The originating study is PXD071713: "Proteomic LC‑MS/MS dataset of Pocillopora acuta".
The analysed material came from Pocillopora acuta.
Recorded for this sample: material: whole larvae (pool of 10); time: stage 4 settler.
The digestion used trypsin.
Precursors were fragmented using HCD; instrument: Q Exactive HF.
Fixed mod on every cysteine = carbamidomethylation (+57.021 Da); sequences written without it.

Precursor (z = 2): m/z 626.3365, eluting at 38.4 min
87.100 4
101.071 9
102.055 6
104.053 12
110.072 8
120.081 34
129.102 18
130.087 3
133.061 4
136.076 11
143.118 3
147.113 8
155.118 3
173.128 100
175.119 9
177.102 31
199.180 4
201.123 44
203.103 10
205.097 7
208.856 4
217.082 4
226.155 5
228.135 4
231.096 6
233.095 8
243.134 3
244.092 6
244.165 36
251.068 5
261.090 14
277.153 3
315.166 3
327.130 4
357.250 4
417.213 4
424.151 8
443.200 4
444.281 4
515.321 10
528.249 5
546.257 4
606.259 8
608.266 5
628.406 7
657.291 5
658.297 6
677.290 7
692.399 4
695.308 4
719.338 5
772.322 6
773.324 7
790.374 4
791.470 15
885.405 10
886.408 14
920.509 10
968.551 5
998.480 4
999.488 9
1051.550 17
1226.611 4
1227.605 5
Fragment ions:
102.055 → immonium E
104.053 → immonium M
129.102 → y1-H2O
130.087 → y1-NH3
136.076 → immonium Y
147.113 → y1
173.128 → a2
201.123 → b2
226.155 → y2-H2O
233.095 → int(ME-CO)
244.165 → y2
261.090 → int(ME)
277.153 → int(YL)
357.250 → y3
424.151 → int(MEY)
443.200 → b4-H2O
444.281 → y4
515.321 → y5
606.259 → b5-H2O
628.406 → y6
719.338 → b6-H2O
790.374 → b7-H2O
791.470 → y7
920.509 → y8
1051.550 → y9
Top candidate: TVMEYLASIPK (firm)
Mods: none; Monoisotopic mass: 1250.6581 Da; Neutral mass: 1250.658 Da
Probable co-eluting peptide: GFDQTVNLILDESHER, charge 3, m/z 624.97; its peaks: y1 175.119, b2 205.097, y4 528.249, y5 657.291, y6 772.322, y7 885.405